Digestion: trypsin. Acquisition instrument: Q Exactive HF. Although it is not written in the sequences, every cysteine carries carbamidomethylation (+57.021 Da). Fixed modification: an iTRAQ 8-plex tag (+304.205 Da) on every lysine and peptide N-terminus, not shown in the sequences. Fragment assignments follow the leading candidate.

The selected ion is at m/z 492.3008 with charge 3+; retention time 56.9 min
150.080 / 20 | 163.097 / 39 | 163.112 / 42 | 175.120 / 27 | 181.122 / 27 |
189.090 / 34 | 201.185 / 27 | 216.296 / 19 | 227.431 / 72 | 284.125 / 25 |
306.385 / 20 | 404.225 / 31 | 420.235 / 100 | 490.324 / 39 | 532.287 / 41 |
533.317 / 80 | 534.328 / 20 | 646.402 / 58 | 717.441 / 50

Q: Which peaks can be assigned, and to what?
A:
175.120,y1 +R
404.225,y4 +GTA
532.287,y5 +Q
420.235,b1 +D
533.317,b2 +L
646.402,b3 +L
717.441,b4 +A

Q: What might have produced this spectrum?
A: DLLALLQGTAR
Conf.: 99%

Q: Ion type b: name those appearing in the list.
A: b1, b2, b3 and b4.